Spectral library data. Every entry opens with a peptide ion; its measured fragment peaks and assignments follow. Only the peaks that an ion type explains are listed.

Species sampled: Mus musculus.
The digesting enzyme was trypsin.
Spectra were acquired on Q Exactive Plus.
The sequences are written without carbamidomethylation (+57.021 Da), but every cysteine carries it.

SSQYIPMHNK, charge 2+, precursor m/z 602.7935
1) 626.309, 999 <y5>
2) 101.071, 820 <imm(Q)>
3) 129.103, 459 <y1-H2O>
4) 136.076, 381 <imm(Y)>
5) 110.072, 268 <imm(H)>
6) 84.081, 252 <imm(K-NH3)>
7) 466.194, 213 <b4>
8) 739.385, 198 <y6>
9) 303.131, 190 <b3>
10) 84.045, 172 <imm(Q-NH3)>
11) 86.097, 172 <imm(L/I)>
12) 398.214, 146 <y3>
13) 175.071, 124 <b2>
14) 902.461, 122 <y7>
15) 130.087, 113 <y1-NH3>
16) 261.156, 110 <y2>
17) 147.077, 104 <a2>
18) 216.097, 102 <internal-SQ>
19) 366.160, 99 <internal-PMH>
20) 147.113, 96 <y1>
21) 285.120, 96 <b3-H2O>
22) 609.282, 96 <y5-NH3>
23) 157.061, 89 <b2-H2O>
24) 579.274, 81 <b5>
25) 292.129, 80 <internal-QY>
26) 252.110, 76 <internal-HN>
Confidence: 0.99

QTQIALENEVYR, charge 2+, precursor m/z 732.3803
1) 993.497, 999 <y8>
2) 922.467, 447 <y7>
3) 723.370, 363 <prec-H2O++>
4) 101.071, 362 <a1>
5) 1106.567, 318 <y9>
6) 341.146, 309 <b3-NH3>
7) 175.119, 247 <y1>
8) 809.373, 239 <y6>
9) 1234.623, 212 <y10>
10) 680.330, 188 <y5>
11) 136.076, 173 <imm(Y)>
12) 340.161, 158 <b3-H2O>
13) 212.103, 132 <b2-H2O>
Confidence: 0.99